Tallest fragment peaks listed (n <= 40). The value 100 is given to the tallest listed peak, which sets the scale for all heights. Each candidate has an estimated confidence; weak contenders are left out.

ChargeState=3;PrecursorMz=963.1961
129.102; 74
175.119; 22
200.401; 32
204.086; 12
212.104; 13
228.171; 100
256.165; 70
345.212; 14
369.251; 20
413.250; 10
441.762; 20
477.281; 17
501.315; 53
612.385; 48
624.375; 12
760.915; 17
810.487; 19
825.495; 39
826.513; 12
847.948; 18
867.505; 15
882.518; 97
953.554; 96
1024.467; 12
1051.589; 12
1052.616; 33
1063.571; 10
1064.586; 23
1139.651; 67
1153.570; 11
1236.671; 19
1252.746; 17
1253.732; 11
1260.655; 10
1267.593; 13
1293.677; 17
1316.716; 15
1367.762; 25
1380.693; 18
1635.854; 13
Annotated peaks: a1 (129.102), y1 (175.119), PN internal (212.104), a2 (228.171), b2 (256.165), b3 (369.251), y7(2+) (413.250), y8(2+) (441.762), y9(2+) (477.281), y4 (501.315), b5 (612.385), b15(2+) (760.915), b7 (810.487), y7 (825.495), b8 (867.505), y8 (882.518), y9 (953.554), b10 (1051.589), y10 (1052.616), y11 (1139.651), b12 (1236.671), y12 (1252.746), b13 (1293.677), y26(2+) (1316.716), y13 (1367.762), b16 (1635.854)
Top hit: (+57.02)-VVISRPTGPSGQGNLDISVAGPNIPTKR (0.75); or none of these (0.25)
Observed mass: 2886.566 Da

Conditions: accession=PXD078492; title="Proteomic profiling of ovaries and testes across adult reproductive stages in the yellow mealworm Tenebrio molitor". In terms of species, the sample is from Tenebrio molitor. The sample: material: ovary; time: 1 days post-eclosion. The sample was digested using trypsin. The instrument in this experiment was Q Exactive HF; ions were fragmented by HCD.